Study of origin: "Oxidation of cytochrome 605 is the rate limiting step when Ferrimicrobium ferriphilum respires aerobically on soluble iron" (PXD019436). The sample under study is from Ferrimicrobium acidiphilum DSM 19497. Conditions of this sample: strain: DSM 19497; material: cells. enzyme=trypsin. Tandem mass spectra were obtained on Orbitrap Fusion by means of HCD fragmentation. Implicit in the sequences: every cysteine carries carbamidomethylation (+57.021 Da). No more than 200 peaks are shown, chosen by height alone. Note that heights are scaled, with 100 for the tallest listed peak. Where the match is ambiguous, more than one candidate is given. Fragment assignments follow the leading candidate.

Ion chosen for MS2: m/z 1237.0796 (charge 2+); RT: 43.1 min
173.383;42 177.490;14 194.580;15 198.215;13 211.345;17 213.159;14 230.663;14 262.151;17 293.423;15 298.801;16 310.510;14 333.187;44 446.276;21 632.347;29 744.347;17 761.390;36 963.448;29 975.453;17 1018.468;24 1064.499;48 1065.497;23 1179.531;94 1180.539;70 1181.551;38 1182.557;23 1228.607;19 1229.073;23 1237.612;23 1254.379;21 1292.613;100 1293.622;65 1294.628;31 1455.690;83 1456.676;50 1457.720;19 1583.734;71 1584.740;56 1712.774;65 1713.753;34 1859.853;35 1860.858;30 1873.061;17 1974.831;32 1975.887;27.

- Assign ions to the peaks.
  213.159 [b2+], 262.151 [y2+], 333.187 [y3+], 446.276 [y4+], 632.347 [y5+], 744.347 [b7-NH3+], 761.390 [b7+], 963.448 [y8+], 1018.468 [b9+], 1064.499 [y9+], 1065.497 [y9+ isotope], 1179.531 [y10+], 1180.539 [y10+ isotope], 1181.551 [y10+ 2nd isotope], 1182.557 [y10+ 3rd isotope], 1292.613 [y11+], 1293.622 [y11+ isotope], 1294.628 [y11+ 2nd isotope], 1455.690 [y12+], 1583.734 [y13+], 1584.740 [y13+ isotope], 1712.774 [b15+], 1859.853 [y15+], 1860.858 [y15+ isotope]

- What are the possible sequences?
  1. IVTNADFEQYLDTSDEWIASR - confident, 99%

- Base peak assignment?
  m/z 1292.613 is labelled y11+, which refers to the last 11 residues (LDTSDEWIASR), charge 1+.

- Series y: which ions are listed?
  y2, y3, y4, y5, y8, y9, y10, y11, y12, y13 and y15.

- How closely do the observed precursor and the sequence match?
  Theoretical m/z 1237.0795; mass error +0.1 ppm.

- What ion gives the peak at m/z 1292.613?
  At m/z 1292.613 the ion is y11+, which denotes the last 11 residues (LDTSDEWIASR), charge 1+.